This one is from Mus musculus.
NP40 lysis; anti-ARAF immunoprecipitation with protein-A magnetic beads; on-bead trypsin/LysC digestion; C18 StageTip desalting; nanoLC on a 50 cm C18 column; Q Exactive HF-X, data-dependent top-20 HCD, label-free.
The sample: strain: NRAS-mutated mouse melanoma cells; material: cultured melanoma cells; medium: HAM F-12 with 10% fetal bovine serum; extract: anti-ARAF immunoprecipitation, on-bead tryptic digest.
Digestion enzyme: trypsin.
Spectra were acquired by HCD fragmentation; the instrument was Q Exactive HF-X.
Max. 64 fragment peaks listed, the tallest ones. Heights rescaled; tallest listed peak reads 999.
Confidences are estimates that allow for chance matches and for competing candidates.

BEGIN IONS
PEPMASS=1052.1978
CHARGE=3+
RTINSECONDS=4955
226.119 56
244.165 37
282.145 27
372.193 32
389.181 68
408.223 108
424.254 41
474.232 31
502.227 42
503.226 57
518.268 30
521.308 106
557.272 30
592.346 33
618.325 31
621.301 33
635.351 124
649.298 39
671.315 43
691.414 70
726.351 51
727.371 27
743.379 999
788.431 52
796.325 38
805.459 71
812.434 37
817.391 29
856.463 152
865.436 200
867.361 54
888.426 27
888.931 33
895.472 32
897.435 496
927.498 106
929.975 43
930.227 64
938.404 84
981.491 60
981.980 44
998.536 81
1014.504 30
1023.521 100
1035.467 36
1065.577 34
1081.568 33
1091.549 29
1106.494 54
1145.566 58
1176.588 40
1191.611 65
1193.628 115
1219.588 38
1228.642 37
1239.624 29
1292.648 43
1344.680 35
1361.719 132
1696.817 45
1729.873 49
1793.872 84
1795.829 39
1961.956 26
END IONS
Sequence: AVPNPVINPYQPAPPSGYFM(ox)AAIPQTQNR
ID confidence: strong
Lower-ranked matches: none in contention
Mods: oxidation on M20
Matched intensity: 78%
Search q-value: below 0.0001
Protein: Polyadenylate-binding protein 1 (Pabpc1, P29341)
Residues: 391-419
Taxon: Mus musculus
Residues the ladder does not order: A1-I7, P9-Y10, P12-A13, P15-Y18, P24-Q25, T26-R29
Fragment assignments: 226.119 int. QP, 282.145 int. PPS, 372.193 y6++, 389.181 int. PYQ, 408.223 int. VPNP, 424.254 int. NPVI, 502.227 int. PPSGY, 503.226 int. NPYQ, 518.268 y4, 521.308 int. PNPVI, 557.272 int. PYQPA, 635.351 int. PNPVIN, 649.298 int. PPSGYF, 691.414 b7, 726.351 y6-NH3, 743.379 y6, 788.431 b8-NH3, 805.459 b8, 856.463 y7, 865.436 y16-CH4SO++, 888.426 y16-H2O++, 888.931 y16-NH3++, 897.435 y16++, 927.498 y8, 981.491 y18++, 998.536 y9, 1065.577 b10, 1081.568 y10-CH4SO, 1145.566 y10, 1176.588 b11-NH3, 1193.628 b11, 1228.642 y11-CH4SO, 1292.648 y11, 1344.680 b13-NH3, 1361.719 b13, 1696.817 y15, 1729.873 y16-CH4SO, 1793.872 y16, 1961.956 y18